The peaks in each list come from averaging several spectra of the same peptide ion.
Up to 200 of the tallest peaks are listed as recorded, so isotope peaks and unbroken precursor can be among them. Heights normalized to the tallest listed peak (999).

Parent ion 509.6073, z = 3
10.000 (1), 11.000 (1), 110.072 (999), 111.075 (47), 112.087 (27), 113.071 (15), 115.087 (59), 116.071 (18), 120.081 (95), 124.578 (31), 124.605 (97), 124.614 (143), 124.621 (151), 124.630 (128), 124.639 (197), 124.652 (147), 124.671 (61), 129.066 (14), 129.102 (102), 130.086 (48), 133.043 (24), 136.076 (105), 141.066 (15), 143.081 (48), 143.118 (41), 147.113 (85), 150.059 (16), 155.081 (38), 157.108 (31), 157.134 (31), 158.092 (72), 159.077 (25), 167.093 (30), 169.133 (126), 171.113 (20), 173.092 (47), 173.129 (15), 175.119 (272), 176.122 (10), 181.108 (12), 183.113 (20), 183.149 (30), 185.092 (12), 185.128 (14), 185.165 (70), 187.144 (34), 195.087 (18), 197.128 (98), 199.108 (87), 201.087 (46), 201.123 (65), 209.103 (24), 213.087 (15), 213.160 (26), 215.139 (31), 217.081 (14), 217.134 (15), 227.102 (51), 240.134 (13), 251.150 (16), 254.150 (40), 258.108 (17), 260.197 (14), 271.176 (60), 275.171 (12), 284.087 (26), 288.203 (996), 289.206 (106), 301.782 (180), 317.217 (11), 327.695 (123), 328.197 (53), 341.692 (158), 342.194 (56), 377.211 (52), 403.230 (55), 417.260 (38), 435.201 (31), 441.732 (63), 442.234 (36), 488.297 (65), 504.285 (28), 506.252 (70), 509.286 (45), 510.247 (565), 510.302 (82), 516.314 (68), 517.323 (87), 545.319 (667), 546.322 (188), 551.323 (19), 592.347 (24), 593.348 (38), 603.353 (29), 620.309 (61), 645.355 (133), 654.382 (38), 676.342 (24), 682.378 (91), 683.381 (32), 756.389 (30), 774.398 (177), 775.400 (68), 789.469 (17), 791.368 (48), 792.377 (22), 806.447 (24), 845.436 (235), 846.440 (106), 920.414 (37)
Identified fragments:
ion	m/z
y1	175.119
y2	288.203
y3	403.230
y4	516.314
y5	645.355
y6	774.398
y7	845.436
b3	417.260
b4	488.297
b5	545.319
b6	682.378
b6^2+	341.692
b7^2+	377.211
b8^2+	441.732
b9^2+	506.252
b11^2+	620.309
y1-H2O	157.108
y1-NH3	158.092
y2-NH3	271.176
y6-H2O	756.389
a5	517.323
a6	654.382
int(AG)	129.066
int(LA-CO)	157.134
int(GH-CO)	167.093
int(AE-CO)	173.092
int(HA-CO)	181.108
int(LA)	185.128
int(GH)	195.087
int(AE)	201.087
int(HA)	209.103
Imm-H	110.072
Imm-R-NH3	112.087
Imm-F	120.081
Imm-H 13C	111.075
y1 13C	176.122
y2 13C	289.206
b6^2+ 13C	342.194
b8^2+ 13C	442.234
b5 13C	546.322
b6 13C	683.381
y6 13C	775.400
y7 13C	846.440
Proposed peptide: RFLAGHAEELDLR
Certainty: 99%
Mods: none
Calculated monoisotopic mass: 1525.8001 Da
Share of listed intensity explained: 59%
Source protein: Cytosol non-specific dipeptidase (pepD, P15288)
Species: Escherichia coli
Stretches of unproven order: R1-L3

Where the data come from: Source organism: Escherichia coli. Precursor fragmentation: HCD.